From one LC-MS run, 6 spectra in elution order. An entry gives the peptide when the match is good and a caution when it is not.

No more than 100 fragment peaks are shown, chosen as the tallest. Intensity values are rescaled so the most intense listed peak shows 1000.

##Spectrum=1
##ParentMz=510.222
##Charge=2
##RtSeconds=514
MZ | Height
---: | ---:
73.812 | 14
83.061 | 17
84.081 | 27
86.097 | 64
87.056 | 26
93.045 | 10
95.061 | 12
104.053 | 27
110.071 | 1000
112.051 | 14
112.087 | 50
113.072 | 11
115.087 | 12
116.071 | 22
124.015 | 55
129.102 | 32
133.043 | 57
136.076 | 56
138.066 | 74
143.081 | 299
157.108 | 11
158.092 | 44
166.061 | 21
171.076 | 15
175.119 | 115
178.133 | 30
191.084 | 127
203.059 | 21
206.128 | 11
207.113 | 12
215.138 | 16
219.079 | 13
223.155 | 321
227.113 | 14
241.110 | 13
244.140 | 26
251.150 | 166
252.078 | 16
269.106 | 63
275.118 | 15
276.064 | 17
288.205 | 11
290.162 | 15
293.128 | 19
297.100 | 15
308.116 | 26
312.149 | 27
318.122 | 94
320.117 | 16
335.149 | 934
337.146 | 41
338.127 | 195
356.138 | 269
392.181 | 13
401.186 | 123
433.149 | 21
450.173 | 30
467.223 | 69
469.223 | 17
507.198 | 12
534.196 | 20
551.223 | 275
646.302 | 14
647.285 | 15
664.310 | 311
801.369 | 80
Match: SMHITDC(+57.02)R 0.99
Taxon: Homo sapiens
Cleavage: one end was not made by the enzyme
Ions assigned: 86.097 [Imm-L/I]; 104.053 [Imm-M]; 110.071 [Imm-H]; 112.087 [Imm-R-NH3]; 133.043 [Imm-C(cam)]; 157.108 [y_1-H2O]; 158.092 [y_1-NH3]; 175.119 [y_1]; 191.084 [a_2]; 215.138 [internal-IT]; 219.079 [b_2]; 223.155 [internal-HI-CO]; 241.110 [internal-MH-CO]; 251.150 [internal-HI]; 269.106 [internal-MH]; 276.064 [internal-DC(+57.02)]; 318.122 [y_2-NH3]; 335.149 [y_2]; 338.127 [b_3-H2O]; 356.138 [b_3]; 392.181 [y_6-H2O++]; 401.186 [y_6++]; 433.149 [y_3-NH3]; 450.173 [y_3]; 467.223 [internal-HITD]; 469.223 [b_4]; 534.196 [y_4-NH3]; 551.223 [y_4]; 646.302 [y_5-H2O]; 647.285 [y_5-NH3]; 664.310 [y_5]; 801.369 [y_6]

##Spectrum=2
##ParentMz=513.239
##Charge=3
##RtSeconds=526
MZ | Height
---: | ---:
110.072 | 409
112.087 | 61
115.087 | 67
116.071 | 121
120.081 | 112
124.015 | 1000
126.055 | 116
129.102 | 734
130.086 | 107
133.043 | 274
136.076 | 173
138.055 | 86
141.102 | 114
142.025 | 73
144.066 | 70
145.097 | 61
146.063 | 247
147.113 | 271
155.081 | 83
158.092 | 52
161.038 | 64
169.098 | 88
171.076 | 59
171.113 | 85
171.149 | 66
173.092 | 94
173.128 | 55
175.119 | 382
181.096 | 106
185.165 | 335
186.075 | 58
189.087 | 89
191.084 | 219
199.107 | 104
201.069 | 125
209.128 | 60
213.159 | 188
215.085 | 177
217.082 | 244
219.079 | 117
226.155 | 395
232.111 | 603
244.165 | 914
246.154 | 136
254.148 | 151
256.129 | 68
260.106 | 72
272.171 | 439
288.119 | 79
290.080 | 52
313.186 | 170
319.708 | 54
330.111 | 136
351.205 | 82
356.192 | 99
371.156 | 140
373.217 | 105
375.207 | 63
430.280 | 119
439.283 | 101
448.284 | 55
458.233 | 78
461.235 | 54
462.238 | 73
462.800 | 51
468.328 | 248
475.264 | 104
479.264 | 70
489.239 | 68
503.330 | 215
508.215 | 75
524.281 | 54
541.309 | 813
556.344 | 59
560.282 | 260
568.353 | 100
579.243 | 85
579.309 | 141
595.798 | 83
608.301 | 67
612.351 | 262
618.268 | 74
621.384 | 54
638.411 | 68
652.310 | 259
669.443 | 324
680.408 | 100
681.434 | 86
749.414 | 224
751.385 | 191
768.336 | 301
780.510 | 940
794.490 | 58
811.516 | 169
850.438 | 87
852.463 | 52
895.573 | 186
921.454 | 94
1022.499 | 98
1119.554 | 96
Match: MSEAPTGDHAPAPTR 0.99
Taxon: Homo sapiens
Cleavage: one end was not made by the enzyme
Ions assigned: 110.072 [Imm-H]; 112.087 [Imm-R-NH3]; 158.092 [y_1-NH3]; 175.119 [y_1]; 191.084 [a_2]; 201.069 [b_2-H2O]; 219.079 [b_2]; 256.129 [internal-PTG]; 288.119 [internal-SEA]; 330.111 [b_3-H2O]; 356.192 [y_3-NH3]; 371.156 [internal-PTGD]; 373.217 [y_3]; 375.207 [y_7++]; 461.235 [y_9++]; 508.215 [internal-PTGDH]; 524.281 [y_5-NH3]; 541.309 [y_5]; 560.282 [y_11++]; 595.798 [y_12++]; 612.351 [y_6]; 749.414 [y_7]; 921.454 [y_9]; 1022.499 [y_10]; 1119.554 [y_11]

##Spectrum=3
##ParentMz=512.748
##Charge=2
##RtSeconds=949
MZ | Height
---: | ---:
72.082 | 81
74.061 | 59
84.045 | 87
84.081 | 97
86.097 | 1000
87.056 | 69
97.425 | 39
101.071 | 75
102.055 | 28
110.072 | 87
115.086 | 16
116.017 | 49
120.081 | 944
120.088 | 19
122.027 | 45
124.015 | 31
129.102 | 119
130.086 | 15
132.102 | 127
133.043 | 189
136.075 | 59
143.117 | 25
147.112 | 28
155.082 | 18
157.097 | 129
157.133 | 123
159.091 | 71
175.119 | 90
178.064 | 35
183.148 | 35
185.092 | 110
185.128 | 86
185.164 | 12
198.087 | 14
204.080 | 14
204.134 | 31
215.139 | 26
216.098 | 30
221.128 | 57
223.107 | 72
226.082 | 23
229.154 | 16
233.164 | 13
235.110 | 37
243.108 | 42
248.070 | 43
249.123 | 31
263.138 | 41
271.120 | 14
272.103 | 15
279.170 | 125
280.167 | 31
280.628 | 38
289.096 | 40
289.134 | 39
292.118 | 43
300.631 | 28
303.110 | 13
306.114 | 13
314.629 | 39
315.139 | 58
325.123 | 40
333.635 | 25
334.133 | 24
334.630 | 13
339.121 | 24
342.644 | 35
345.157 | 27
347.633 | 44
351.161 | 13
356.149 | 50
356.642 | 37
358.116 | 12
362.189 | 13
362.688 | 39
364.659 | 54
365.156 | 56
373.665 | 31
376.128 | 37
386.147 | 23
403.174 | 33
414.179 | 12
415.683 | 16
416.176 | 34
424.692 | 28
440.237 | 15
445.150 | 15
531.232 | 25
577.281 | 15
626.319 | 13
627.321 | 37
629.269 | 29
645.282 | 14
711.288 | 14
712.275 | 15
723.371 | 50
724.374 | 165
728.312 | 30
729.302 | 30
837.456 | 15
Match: C(+57.02)KNQNTFL 0.70
Ions assigned: 74.061 [Imm-T]; 84.045 [Imm-Q-NH3]; 84.081 [Imm-K-NH3]; 86.097 [Imm-L/I]; 87.056 [Imm-N]; 101.071 [Imm-Q]; 120.081 [Imm-F]; 132.102 [y_1]; 133.043 [a_1]; 198.087 [internal-NT-H2O]; 216.098 [internal-NT]; 221.128 [internal-TF-CO]; 243.108 [internal-NQ]; 249.123 [internal-TF]; 271.120 [b_2-H2O]; 272.103 [b_2-NH3]; 279.170 [y_2]; 289.134 [b_2]; 314.629 [b_5-NH3++]; 364.659 [b_6-H2O++]; 365.156 [b_6-NH3++]; 373.665 [b_6++]; 386.147 [b_3-NH3]; 403.174 [b_3]; 531.232 [b_4]; 645.282 [b_5]; 728.312 [b_6-H2O]; 729.302 [b_6-NH3]

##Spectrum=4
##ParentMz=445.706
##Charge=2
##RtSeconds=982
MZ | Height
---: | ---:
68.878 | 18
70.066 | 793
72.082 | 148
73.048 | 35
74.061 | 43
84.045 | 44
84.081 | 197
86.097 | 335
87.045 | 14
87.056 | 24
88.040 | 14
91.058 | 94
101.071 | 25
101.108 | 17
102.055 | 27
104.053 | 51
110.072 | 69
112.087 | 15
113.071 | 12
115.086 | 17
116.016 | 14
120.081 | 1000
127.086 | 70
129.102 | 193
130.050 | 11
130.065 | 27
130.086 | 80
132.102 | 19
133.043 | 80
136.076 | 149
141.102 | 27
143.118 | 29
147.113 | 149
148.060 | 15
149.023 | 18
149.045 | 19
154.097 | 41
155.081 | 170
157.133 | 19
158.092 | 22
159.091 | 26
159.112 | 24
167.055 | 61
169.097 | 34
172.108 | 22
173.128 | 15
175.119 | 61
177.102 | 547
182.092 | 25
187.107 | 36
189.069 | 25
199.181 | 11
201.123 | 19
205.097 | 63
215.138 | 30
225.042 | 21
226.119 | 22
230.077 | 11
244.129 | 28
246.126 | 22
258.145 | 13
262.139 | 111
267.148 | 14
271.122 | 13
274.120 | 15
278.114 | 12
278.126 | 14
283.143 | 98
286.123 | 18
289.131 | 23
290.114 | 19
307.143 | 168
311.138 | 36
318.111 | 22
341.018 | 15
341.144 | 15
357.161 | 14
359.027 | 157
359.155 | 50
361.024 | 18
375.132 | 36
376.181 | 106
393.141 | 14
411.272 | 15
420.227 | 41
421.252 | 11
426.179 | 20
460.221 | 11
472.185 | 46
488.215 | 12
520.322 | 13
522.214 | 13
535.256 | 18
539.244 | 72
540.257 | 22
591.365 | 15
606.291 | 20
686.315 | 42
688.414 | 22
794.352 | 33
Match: GFFYNDK 0.80
Ions assigned: 84.081 [Imm-K-NH3]; 87.056 [Imm-N]; 88.040 [Imm-D]; 101.108 [Imm-K]; 120.081 [Imm-F]; 129.102 [y_1-H2O]; 130.086 [y_1-NH3]; 136.076 [Imm-Y]; 147.113 [y_1]; 177.102 [a_2]; 205.097 [b_2]; 244.129 [y_2-H2O]; 262.139 [y_2]; 359.155 [y_3-NH3]; 376.181 [y_3]; 393.141 [internal-YND]; 522.214 [y_4-NH3]; 539.244 [y_4]; 686.315 [y_5]

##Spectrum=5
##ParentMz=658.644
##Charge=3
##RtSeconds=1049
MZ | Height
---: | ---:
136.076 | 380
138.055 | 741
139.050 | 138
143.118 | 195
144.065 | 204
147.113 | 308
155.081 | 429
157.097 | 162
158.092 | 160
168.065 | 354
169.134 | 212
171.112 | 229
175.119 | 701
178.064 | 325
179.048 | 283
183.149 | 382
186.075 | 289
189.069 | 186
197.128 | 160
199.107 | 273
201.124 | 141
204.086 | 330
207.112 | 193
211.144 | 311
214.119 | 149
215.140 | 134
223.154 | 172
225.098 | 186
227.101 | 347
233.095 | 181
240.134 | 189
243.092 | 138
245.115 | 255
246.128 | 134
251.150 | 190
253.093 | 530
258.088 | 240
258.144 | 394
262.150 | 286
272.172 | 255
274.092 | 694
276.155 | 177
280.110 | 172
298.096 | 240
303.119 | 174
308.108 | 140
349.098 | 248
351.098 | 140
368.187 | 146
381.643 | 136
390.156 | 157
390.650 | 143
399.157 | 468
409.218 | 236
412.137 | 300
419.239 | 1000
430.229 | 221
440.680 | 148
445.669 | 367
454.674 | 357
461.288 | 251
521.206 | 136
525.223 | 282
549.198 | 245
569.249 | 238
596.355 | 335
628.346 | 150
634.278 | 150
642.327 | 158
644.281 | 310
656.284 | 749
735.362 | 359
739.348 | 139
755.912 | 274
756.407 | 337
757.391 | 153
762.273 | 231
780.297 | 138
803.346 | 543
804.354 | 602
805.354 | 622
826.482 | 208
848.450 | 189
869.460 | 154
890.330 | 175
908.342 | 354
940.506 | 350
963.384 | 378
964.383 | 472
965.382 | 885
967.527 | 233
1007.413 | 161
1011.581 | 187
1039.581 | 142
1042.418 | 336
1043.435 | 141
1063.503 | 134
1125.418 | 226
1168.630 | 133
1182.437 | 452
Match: NC(+57.02)HHSGSQVPLIHC(+57.02)NLT 0.80
Ions assigned: 215.140 [y_2-H2O]; 381.643 [b_7-H2O++]; 390.650 [b_7++]; 412.137 [b_3]; 445.669 [b_8-H2O++]; 454.674 [b_8++]; 521.206 [a_4]; 549.198 [b_4]; 644.281 [y_5]; 739.348 [y_6-H2O]; 762.273 [b_7-H2O]; 805.354 [b_14-H2O++]; 890.330 [b_8-H2O]; 908.342 [b_8]; 1007.413 [b_9]

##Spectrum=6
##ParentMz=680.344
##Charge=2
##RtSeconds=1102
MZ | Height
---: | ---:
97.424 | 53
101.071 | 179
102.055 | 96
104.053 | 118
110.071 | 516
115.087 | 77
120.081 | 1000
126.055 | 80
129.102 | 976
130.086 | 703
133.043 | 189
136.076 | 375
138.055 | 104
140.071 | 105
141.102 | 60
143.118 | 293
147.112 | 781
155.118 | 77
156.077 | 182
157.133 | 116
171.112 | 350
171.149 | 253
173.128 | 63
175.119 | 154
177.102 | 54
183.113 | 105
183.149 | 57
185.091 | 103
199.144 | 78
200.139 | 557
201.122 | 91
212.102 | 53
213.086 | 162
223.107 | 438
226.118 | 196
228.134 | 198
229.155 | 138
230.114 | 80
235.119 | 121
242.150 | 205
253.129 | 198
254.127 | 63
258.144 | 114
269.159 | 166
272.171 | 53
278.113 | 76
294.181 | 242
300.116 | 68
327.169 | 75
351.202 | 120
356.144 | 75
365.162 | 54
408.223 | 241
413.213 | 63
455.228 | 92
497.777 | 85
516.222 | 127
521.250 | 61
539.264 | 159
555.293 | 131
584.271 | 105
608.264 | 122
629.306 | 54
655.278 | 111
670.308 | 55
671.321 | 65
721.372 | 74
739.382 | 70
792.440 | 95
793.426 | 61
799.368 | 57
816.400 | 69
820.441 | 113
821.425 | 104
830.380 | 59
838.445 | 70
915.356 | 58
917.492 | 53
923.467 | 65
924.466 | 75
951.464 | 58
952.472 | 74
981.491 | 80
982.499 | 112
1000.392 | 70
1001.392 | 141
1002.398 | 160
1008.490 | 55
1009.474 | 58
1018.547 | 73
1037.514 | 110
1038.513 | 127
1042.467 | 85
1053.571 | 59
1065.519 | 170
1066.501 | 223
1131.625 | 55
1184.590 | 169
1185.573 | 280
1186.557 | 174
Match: SYNRVTVMGGFK picked at isotope +1 0.45; SYN(+0.98)RVTVMGGFK 0.45
Deamidation and a 13C precursor both add about 1 Da.
Taxon: Homo sapiens
Ions assigned for the leading candidate: 104.053 [Imm-M]; 120.081 [Imm-F]; 129.102 [y_1-H2O]; 130.086 [y_1-NH3]; 136.076 [Imm-Y]; 147.112 [y_1]; 223.107 [a_2]; 294.181 [y_2]; 351.202 [y_3]; 408.223 [y_4]; 497.777 [y_9++]; 521.250 [b_4]; 539.264 [y_5]; 739.382 [y_7]; 792.440 [a_7]; 820.441 [b_7]; 821.425 [y_8-NH3]; 838.445 [y_8]; 951.464 [b_8]; 952.472 [b_8 isotope]; 1008.490 [b_9]; 1037.514 [a_10]; 1038.513 [a_10 isotope]; 1065.519 [b_10]

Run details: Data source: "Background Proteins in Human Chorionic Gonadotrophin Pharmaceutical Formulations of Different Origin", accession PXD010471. Sample: Homo sapiens. The study surveys proteins other than human chorionic gonadotrophin in commercial hCG pharmaceutical formulations. Several batches of urine-derived products and one recombinant product were digested and analysed by shotgun proteomics to identify contaminating urinary proteins. Digestion was done with trypsin. Mass spectrometer: Q Exactive. Fragmentation method: HCD.